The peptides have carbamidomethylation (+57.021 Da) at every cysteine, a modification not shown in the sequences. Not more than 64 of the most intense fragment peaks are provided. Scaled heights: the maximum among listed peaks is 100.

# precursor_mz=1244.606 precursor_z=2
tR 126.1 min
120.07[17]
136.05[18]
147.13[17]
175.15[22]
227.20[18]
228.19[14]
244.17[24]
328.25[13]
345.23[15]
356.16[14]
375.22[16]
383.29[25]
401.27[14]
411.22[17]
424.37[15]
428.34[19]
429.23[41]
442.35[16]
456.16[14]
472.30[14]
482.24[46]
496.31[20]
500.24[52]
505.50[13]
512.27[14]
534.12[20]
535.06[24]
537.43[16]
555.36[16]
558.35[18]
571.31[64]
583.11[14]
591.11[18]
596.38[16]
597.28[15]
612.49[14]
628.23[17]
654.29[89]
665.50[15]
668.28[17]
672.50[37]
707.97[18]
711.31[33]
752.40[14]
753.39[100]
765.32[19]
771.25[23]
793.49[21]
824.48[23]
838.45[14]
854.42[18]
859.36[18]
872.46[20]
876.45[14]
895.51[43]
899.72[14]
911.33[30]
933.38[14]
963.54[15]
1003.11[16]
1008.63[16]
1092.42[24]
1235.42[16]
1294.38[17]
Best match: [Delta:H(2)C(2)]-VSDTAATVTGYADTTIALDNSTFK, 0.90
Mods: an acetaldehyde adduct on the N-terminus
Calculated mass: 2487.2017 Da
Intensity explained: 50%
Backbone bonds with an ion: 14 of 23
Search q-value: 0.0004
Order taken from the database: V1-D3, V8-T9, G10-Y11, A12-T15, S21-F23
Annotated peaks:
120.07 → imm. F
136.05 → imm. Y
147.13 → y1
328.25 → b3
401.27 → a4
411.22 → b4-H2O
429.23 → b4
472.30 → a5
482.24 → y4
500.24 → b5
571.31 → b6
596.38 → y5
654.29 → b7-H2O
672.50 → b7
711.31 → y6
753.39 → b8-H2O
824.48 → y7
854.42 → b9-H2O
872.46 → b9
895.51 → y8
1008.63 → y9
1092.42 → b11

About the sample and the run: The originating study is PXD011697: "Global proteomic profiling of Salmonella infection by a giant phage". Conditions of this sample: organism: Salmonella enterica serovar Typhimurium; material: cells; medium: M9CA medium with glucose. The protease here was trypsin. The instrument was Orbitrap Fusion Lumos. The fragment scans are low resolution (about ±0.5 m/z).